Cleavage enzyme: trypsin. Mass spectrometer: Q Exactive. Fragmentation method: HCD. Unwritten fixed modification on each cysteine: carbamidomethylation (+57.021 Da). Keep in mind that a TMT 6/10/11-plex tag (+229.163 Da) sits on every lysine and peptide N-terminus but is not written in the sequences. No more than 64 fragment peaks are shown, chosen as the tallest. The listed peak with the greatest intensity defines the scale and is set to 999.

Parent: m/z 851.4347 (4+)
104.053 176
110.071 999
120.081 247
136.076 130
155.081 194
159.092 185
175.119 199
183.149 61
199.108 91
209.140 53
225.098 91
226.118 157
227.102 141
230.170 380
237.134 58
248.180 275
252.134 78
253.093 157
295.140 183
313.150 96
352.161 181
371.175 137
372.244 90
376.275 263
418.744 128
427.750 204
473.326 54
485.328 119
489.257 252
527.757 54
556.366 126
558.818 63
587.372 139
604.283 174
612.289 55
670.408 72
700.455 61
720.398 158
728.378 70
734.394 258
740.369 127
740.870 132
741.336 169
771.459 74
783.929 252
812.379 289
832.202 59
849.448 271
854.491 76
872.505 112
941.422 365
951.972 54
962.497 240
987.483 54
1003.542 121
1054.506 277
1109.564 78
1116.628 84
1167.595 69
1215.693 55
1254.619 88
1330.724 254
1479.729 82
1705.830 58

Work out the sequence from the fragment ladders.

Taking the precursor at m/z 851.4347 with its charge of 4+, we get a neutral mass of 3401.710 Da.

The y ladder begins at 19.018 (water plus a proton) and is read from the C-terminus:
y1 175.119: +156.101 = R
y3 489.257: +314.138 = a gap consistent with Q + W
y4 604.283: +115.026 = D
y5 741.336: +137.053 = H
y6 812.379: +71.043 = A
y7 941.422: +129.043 = E
y8 1054.506: +113.084 = L/I
y9 1167.595: +113.089 = L/I
y10 1254.619: +87.024 = S
y(n) 1479.729: +225.110 = a gap consistent with P + Q
y(n) 1705.830: +226.101 = a gap consistent with E + P
MH+ exceeds the last y ion by 1696.89, corresponding to an unresolved gap

Start at 1.007 (a proton) and follow the b series from the N-terminus:
b2 372.244: +371.237 = tentatively A + A, after taking off the terminal +229.16
b3 485.328: +113.084 = L/I
b4 556.366: +71.038 = A
b(n) 670.408: +114.042 = tentatively N, or G + G
b(n) 771.459: +101.051 = T
b(n) 872.505: +101.046 = T
b(n) 1003.542: +131.037 = M
b(n) 1116.628: +113.086 = L/I
b(n) 1215.693: +99.065 = V
b(n) 1330.724: +115.031 = D

From b 1330.724, y 1705.830 and the neutral mass: 367.17 = an unresolved gap

Putting the steps together: <371.237>LA<114.042>TTMLVD<367.17><226.101><225.110>SLLEAHD<314.138>R. This is not a full sequence. L is written for L/I.

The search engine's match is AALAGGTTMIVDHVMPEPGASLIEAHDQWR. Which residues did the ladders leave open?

371.237 Da is [TMT6plex]-AA, whose residues add up to 371.237.
114.042 Da is GG, whose residues add up to 114.043.
367.17 Da is HVM, whose residues add up to 367.168.
226.101 Da is PE, whose residues add up to 226.095.
225.110 Da is PGA, whose residues add up to 225.111.
314.138 Da is QW, whose residues add up to 314.138.
Whole peptide: calculated 3401.706 Da, measured 3401.710.

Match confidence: very high
Assigned peaks: {"175.119": "y1 +R", "489.257": "y3 +QW", "604.283": "y4 +D", "741.336": "y5 +H", "371.175": "y5++", "812.379": "y6 +A", "941.422": "y7 +E", "1054.506": "y8 +I", "527.757": "y8++", "1167.595": "y9 +L", "1254.619": "y10 +S", "1479.729": "y13 +PGA", "740.369": "y13++", "1705.830": "y15 +PE", "372.244": "b2 +AA", "485.328": "b3 +L", "556.366": "b4 +A", "670.408": "b6 +GG", "771.459": "b7 +T", "872.505": "b8 +T", "1003.542": "b9 +M", "1116.628": "b10 +I", "1215.693": "b11 +V", "1330.724": "b12 +D", "734.394": "b13++ +H", "783.929": "b14++ +V", "849.448": "b15++ +M", "962.497": "b17++ +PE", "854.491": "b8-H2O", "1109.564": "b21-H2O++", "155.081": "int. PG", "199.108": "int. PE-CO", "209.140": "int. HV-CO", "225.098": "int. DH-CO", "226.118": "int. PGA", "227.102": "int. PE", "237.134": "int. HV", "253.093": "int. DH", "313.150": "int. PGAS", "352.161": "int. VDH", "104.053": "Imm-M", "110.071": "Imm-H", "159.092": "Imm-W", "230.170": "tag ion", "740.870": "y13++ iso1"}